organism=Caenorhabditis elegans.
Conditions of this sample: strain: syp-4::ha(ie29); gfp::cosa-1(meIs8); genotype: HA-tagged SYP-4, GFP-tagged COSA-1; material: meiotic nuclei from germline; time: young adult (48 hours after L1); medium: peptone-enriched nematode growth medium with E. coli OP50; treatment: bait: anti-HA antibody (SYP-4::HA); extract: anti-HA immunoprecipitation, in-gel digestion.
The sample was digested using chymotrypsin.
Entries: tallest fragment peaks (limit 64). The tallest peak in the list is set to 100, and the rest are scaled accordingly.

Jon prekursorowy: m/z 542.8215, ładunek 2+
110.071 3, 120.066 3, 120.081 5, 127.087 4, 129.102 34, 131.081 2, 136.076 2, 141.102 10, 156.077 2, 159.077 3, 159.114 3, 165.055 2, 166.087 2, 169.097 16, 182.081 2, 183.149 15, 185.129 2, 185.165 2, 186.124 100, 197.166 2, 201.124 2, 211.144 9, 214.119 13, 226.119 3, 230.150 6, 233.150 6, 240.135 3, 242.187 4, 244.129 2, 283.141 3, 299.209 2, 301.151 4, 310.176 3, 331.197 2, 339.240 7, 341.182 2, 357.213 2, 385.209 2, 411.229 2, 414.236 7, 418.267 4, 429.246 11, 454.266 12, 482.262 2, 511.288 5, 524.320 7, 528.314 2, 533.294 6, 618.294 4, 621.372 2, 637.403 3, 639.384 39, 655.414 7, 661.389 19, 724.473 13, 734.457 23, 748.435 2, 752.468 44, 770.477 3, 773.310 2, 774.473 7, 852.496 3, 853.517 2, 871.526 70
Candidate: NVPLKDGKIT, probability 99%
Chemical formula: C48H85N13O15; Explained intensity: 60%; Cleavages seen: 7 of 9; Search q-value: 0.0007; Precursor neutral mass: 1083.628 Da; Peptide ends: one end was not made by the enzyme; Order not shown by the fragments: N1-V2, G7-K8
Peak labels: a2 186.124, y8 871.526, int. PLKDGK 639.384, y6 661.389, int. PL-CO 183.149, b2 214.119, int. PLKD 454.266, int. KDGK 429.246, int. PL 211.144, y7 774.473, int. PLK 339.240, int. LKDG 414.236, y5 533.294, y2 233.150, int. PLKDG 511.288, int. KDG 301.151, int. LK 242.187, y4 418.267, b8 852.496, y1 120.066, y8-H2O 853.517, int. KD 244.129, y6 2+ 331.197, int. LKD 357.213, int. GKI 299.209